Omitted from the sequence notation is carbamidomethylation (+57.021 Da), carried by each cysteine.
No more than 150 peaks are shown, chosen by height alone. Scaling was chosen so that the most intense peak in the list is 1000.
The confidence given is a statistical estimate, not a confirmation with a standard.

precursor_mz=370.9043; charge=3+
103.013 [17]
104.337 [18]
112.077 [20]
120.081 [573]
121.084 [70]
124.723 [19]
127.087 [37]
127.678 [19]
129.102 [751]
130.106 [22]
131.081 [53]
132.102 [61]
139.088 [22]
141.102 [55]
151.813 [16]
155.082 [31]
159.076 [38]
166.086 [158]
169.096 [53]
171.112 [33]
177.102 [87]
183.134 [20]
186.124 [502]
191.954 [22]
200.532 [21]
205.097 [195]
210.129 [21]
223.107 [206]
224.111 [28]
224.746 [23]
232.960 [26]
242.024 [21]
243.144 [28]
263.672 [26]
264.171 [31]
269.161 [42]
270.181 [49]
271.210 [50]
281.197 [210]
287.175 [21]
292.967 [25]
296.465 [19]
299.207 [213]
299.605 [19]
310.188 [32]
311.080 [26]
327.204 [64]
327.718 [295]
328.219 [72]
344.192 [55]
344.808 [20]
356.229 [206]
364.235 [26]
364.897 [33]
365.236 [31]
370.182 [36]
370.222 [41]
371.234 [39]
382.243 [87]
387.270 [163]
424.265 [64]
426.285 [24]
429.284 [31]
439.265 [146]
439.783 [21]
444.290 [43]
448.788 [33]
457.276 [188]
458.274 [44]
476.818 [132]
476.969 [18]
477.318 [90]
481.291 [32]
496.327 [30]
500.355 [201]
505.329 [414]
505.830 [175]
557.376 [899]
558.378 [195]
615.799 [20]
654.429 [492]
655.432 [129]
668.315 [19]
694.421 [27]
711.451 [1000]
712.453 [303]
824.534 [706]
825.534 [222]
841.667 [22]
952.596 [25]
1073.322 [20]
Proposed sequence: TGKLGPGLRVL
Certainty: high, 99%
Mods: none | Calculated mass: 1109.6921 Da | Source protein: Thiosulfate sulfurtransferase (TST, Q16762) | Taxon: Homo sapiens | Residues the ladder does not order: R9-V10
Identified fragments:
* 127.09 = int GP-CO
* 131.08 = a2
* 132.10 = y1
* 155.08 = int GP
* 159.08 = b2
* 171.11 = int LG
* 186.12 = int GK
* 269.16 = b3-H2O
* 299.21 = int GKL
* 327.72 = y6^2
* 328.22 = y6^2 isotope
* 356.23 = y7^2
* 364.90 = precursor-H2O^3
* 382.24 = b4-H2O
* 387.27 = y3
* 424.27 = int PGLR
* 426.29 = int GLRV
* 429.28 = a5
* 439.27 = b5-H2O
* 457.28 = b5
* 458.27 = b5 isotope
* 476.82 = y9^2
* 477.32 = y9^2 isotope
* 500.36 = y4
* 505.33 = y10^2
* 505.83 = y10^2 isotope
* 557.38 = y5
* 558.38 = y5 isotope
* 654.43 = y6
* 655.43 = y6 isotope
* 694.42 = y7-NH3
* 711.45 = y7
* 712.45 = y7 isotope
* 824.53 = y8
* 825.53 = y8 isotope

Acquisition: Sample source (organism): Homo sapiens. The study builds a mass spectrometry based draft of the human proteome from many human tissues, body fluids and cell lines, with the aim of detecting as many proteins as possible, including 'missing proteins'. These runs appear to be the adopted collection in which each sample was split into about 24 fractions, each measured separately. MS/MS fragmentation: HCD.